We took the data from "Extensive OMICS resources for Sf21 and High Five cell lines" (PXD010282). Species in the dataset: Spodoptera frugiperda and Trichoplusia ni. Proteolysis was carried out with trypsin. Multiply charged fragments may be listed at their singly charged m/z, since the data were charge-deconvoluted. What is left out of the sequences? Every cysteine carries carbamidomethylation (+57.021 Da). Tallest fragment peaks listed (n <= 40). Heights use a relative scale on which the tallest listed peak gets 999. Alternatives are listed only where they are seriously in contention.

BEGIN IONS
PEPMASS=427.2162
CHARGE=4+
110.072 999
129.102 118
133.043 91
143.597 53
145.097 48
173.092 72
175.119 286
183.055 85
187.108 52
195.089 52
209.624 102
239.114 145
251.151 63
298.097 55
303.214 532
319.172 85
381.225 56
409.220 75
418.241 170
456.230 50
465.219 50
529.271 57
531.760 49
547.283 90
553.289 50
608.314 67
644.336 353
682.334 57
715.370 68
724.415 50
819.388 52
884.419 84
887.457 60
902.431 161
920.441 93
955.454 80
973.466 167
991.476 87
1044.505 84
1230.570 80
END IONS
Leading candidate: HTGLLCHTAAPEDKR (confidence 99%)
Mods: only the fixed ones | Chemical formula: C71H116N24O23S | Error: -0.5 ppm | Matched intensity: 81% | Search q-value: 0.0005 | Precursor neutral mass: 1704.836 Da
Peak assignments:
mz,ion
110.072,imm H
133.043,imm C(cam)
143.597,y2-NH3^2+
145.097,internal-TA-CO
173.092,internal-TA
175.119,y1
209.624,y3^2+
239.114,b2
298.097,internal-CH
303.214,y2
381.225,a4
409.220,b4
418.241,y3
529.271,y4-H2O
531.760,b10^2+
547.283,y4
644.336,y5
682.334,b6
715.370,y6
819.388,b7
887.457,y8
902.431,b8-H2O
920.441,b8
973.466,b9-H2O
991.476,b9
1044.505,b10-H2O